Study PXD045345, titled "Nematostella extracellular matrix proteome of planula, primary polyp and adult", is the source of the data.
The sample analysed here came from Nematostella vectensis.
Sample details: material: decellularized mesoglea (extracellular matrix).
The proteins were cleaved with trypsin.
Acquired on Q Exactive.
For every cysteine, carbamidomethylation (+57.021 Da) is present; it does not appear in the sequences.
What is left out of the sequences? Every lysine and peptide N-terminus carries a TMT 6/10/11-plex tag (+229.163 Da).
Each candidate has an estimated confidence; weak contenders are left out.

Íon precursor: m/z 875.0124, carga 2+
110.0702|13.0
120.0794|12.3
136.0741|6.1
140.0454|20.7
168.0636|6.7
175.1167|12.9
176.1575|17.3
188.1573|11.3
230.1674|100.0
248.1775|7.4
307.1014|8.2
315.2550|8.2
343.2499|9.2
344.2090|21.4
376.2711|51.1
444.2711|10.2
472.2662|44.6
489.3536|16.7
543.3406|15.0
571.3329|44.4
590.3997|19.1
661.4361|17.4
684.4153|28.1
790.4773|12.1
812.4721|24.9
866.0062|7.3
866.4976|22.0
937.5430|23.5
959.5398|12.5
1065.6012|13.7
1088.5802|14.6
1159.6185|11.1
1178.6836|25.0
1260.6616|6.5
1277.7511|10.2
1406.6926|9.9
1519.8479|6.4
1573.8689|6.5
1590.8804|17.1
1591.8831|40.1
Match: NQVLQFEATLK
ID confidence: 99%
PTMs: only the fixed ones | Mass error: -7.8 ppm | Matched intensity: 74% | Bonds covered: 10 of 10 | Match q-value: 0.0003 | Protein's organism: Nematostella vectensis | Observed mass: 1748.010 Da | Order taken from the database: none
Ion assignments: [(376.2711, "y1"), (489.3536, "y2"), (590.3997, "y3"), (661.4361, "y4"), (790.4773, "y5"), (937.5430, "y6"), (1065.6012, "y7"), (1178.6836, "y8"), (1277.7511, "y9"), (344.2090, "b1"), (472.2662, "b2"), (571.3329, "b3"), (684.4153, "b4"), (812.4721, "b5"), (959.5398, "b6"), (1088.5802, "b7"), (1159.6185, "b8"), (1260.6616, "b9"), (444.2711, "a2"), (543.3406, "a3"), (866.0062, "prec-H2O++"), (866.4976, "prec-NH3++"), (120.0794, "imm(F)"), (230.1674, "whole tag")]